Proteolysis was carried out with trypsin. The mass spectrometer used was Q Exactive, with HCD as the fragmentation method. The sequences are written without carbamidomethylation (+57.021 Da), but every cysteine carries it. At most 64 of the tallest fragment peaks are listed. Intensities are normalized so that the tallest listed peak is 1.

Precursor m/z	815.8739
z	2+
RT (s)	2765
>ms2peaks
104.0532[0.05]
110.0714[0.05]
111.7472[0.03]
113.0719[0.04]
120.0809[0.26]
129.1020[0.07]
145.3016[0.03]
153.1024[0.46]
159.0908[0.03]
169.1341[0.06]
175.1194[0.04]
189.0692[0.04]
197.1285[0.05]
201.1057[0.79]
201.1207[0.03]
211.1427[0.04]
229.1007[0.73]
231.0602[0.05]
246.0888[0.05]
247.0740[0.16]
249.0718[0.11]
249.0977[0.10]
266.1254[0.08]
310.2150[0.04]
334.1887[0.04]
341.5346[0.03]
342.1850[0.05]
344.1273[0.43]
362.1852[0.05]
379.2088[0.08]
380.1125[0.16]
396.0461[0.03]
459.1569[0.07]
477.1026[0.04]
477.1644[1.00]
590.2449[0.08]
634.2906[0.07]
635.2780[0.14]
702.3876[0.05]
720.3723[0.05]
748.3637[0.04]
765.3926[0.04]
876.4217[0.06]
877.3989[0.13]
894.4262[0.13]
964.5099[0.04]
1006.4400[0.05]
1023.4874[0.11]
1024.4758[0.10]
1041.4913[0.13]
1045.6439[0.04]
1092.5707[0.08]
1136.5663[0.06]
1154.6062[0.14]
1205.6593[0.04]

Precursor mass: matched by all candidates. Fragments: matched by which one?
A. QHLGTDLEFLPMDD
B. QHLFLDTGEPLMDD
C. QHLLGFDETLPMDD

A - QHLGTDLEFLPMDD.

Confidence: 99%
Fragment matches:
| m/z | ion |
|---|---|
| 104.05 | Imm-M |
| 110.07 | Imm-H |
| 120.08 | Imm-F |
| 201.11 | internal PM-CO |
| 211.14 | internal LP |
| 229.10 | internal PM |
| 231.06 | y2-H2O |
| 247.07 | internal MD |
| 249.07 | y2 |
| 249.10 | b2-NH3 |
| 266.13 | b2 |
| 342.19 | internal LPM |
| 344.13 | internal PMD |
| 362.19 | b3-NH3 |
| 379.21 | b3 |
| 380.11 | y3 |
| 459.16 | y4-H2O |
| 477.16 | y4 |
| 590.24 | y5 |
| 634.29 | b6-H2O |
| 635.28 | b6-NH3 |
| 748.36 | b7-NH3 |
| 765.39 | b7 |
| 876.42 | b8-H2O |
| 877.40 | b8-NH3 |
| 894.43 | b8 |
| 1023.49 | b9-H2O |
| 1024.48 | b9-NH3 |
| 1041.49 | b9 |
| 1136.57 | b10-H2O |
| 1154.61 | b10 |